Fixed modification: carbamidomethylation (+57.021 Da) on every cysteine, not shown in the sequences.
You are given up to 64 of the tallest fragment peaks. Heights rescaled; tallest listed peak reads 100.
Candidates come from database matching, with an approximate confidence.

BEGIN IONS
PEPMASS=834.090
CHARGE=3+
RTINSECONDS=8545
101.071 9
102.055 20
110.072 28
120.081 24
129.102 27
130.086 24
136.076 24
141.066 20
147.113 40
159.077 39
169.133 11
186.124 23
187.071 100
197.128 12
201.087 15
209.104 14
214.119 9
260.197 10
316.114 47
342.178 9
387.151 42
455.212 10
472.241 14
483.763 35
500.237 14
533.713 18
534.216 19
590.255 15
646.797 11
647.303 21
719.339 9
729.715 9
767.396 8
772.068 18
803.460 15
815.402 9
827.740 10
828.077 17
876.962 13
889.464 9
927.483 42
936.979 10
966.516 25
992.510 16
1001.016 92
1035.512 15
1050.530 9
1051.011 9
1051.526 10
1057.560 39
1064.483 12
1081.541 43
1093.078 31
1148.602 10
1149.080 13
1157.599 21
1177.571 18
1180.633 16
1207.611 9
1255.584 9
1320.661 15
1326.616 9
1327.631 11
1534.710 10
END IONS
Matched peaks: {"y1": 147.113, "y2": 260.197, "y6": 803.460, "y7": 966.516, "y7 2+": 483.763, "y8": 1081.541, "y9": 1180.633, "y14 2+": 876.962, "y15 2+": 927.483, "y16 2+": 1001.016, "y17 2+": 1057.560, "y18 2+": 1093.078, "y19 2+": 1157.599, "y19 3+": 772.068, "b2": 187.071, "b3": 316.114, "b4": 387.151, "b5": 500.237, "b6": 647.303, "b12": 1320.661, "b18 2+": 1064.483, "b20 2+": 1177.571, "y1-H2O": 129.102, "y1-NH3": 130.086, "y16-NH3 2+": 992.510, "y19-H2O 2+": 1148.602, "y19-NH3 2+": 1149.080, "a2": 159.077, "a5": 472.241, "p-H2O 3+": 828.077, "internal EA": 201.087, "imm. E": 102.055, "imm. F": 120.081, "imm. Y": 136.076}
Ranking:
1. GEEALFTTRESVVDYCNRLLK: 0.99
Mods: only the fixed ones | Chemical formula: C108H174N30O36S | Cleavages seen: 13 of 20 | Protein: Translocation protein SEC62 (SEC62, Q99442) | Location: 67-87 | Observed mass: 2499.248 Da

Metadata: The sample derives from Homo sapiens. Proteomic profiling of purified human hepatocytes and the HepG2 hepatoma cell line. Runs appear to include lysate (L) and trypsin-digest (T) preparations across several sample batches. Recorded for this sample: method: Q Exactive, LC-MS/MS. Protein digestion was performed with trypsin. Fragmentation | HCD.